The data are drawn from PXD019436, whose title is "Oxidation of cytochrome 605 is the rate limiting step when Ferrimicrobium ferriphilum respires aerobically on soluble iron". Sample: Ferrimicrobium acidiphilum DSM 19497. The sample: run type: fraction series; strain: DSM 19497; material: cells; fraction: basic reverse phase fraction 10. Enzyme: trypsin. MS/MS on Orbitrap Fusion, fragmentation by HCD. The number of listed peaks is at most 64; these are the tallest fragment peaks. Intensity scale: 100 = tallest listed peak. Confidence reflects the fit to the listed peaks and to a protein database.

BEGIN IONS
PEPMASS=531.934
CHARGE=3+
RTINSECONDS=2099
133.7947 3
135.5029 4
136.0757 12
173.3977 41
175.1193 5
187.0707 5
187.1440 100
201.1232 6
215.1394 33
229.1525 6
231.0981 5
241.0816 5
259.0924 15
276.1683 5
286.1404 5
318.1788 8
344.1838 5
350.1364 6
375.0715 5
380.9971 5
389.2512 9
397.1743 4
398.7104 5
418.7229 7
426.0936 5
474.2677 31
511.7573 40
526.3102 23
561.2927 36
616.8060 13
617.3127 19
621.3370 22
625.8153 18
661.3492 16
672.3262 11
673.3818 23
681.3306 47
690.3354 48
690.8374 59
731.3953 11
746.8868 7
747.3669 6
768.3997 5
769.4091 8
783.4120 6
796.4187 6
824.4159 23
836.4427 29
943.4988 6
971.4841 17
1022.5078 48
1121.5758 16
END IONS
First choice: TLEEVGEYFHLTR
Certainty: 0.99
Modifications: none | Monoisotopic mass: 1592.7835 Da | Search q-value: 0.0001 | From protein: RNA polymerase sigma factor (hrdB, A0A0D8FVI3) | Position in protein: 269-281 | Organism: Ferrimicrobium acidiphilum | Measured neutral mass: 1592.780 Da | Residues the ladder does not order: T1-L2, G6-E7
Explained peaks: 136.0757 = imm(Y) | 175.1193 = y1+ | 187.0707 = internal GE | 187.1440 = a2+ | 215.1394 = b2+ | 231.0981 = internal EE-CO | 241.0816 = internal EE-H2O | 259.0924 = internal EE | 276.1683 = y2+ | 286.1404 = internal EVG | 344.1838 = b3+ | 350.1364 = internal GEY | 389.2512 = y3+ | 418.7229 = y6++ | 511.7573 = y8++ | 526.3102 = y4+ | 561.2927 = y9++ | 616.8060 = y10-H2O++ | 617.3127 = y10-H2O++ isotope | 625.8153 = y10++ | 673.3818 = y5+ | 681.3306 = y11-H2O++ | 690.3354 = y11++ | 690.8374 = y11++ isotope | 836.4427 = y6+ | 1022.5078 = y8+ | 1121.5758 = y9+